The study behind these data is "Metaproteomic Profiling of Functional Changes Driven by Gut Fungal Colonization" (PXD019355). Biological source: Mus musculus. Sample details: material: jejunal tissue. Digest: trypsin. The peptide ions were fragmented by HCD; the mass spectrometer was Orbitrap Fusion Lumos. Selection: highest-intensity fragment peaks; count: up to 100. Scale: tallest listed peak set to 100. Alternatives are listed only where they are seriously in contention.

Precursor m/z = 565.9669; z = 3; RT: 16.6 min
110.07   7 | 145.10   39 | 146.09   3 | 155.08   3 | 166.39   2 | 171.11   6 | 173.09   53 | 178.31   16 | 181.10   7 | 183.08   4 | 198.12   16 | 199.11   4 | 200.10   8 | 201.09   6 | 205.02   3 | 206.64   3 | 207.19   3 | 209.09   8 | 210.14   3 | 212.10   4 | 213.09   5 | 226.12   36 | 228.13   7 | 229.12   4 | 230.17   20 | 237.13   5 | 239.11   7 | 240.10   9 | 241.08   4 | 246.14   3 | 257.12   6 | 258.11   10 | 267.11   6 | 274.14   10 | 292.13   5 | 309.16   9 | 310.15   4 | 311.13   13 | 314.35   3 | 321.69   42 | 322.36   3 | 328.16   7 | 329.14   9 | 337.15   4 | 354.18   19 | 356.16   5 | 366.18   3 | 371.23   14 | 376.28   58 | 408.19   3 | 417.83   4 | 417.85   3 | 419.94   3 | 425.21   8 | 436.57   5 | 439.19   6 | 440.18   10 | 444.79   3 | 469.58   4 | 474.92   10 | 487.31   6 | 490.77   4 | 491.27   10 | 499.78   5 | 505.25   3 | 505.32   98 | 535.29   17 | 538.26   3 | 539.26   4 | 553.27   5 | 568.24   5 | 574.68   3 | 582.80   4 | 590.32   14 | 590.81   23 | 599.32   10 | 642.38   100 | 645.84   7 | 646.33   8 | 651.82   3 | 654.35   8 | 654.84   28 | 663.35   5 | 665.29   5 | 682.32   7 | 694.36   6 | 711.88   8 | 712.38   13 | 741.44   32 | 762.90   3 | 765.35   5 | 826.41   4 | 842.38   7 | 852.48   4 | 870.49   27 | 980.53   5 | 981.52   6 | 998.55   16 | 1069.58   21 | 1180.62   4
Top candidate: TATPQQAQEVHEK[+229.1629] (0.99)
PTMs: a TMT 6/10/11-plex tag on K13
Theoretical neutral mass: 1694.8791 Da
Share of listed intensity explained: 81%
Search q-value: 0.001
Source protein: Triosephosphate isomerase (Tpi1, P17751)
Neutral mass: 1694.879 Da
Residues the ladder does not order: T1-A2
Ions assigned: 110.07: immonium H, 145.10: a2+, 155.08: b2-H2O+, 171.11: internal TP-CO, 173.09: b2+, 181.10: internal TP-H2O, 198.12: internal PQ-CO, 199.11: internal TP, 200.10: internal QA, 226.12: internal PQ, 229.12: internal EV, 230.17: whole tag, 237.13: internal VH, 239.11: internal HE-CO, 240.10: internal QE-H2O, 246.14: a3+, 257.12: internal QQ, 258.11: internal QE, 267.11: internal HE, 274.14: b3+, 311.13: internal AQE-H2O, 321.69: y3++, 328.16: internal QQA, 329.14: internal AQE, 354.18: internal PQQ, 366.18: internal EVH, 371.23: y4++, 376.28: y1+, 425.21: internal PQQA, 474.92: y10+++, 487.31: y2-H2O+, 490.77: y6-H2O++, 491.27: y6-NH3++, 499.78: y6++, 505.32: y2+, 535.29: y7++, 553.27: internal PQQAQ, 590.32: y8-H2O++, 590.81: y8-NH3++, 599.32: y8++, 642.38: y3+, 654.35: y9-H2O++, 654.84: y9-NH3++, 663.35: y9++, 682.32: internal PQQAQE, 711.88: y10++, 712.38: y10++ M+1, 741.44: y4+, 826.41: b8+, 852.48: y5-H2O+, 870.49: y5+, 980.53: y6-H2O+, 981.52: y6-NH3+, 998.55: y6+, 1069.58: y7+, 1180.62: y8-NH3+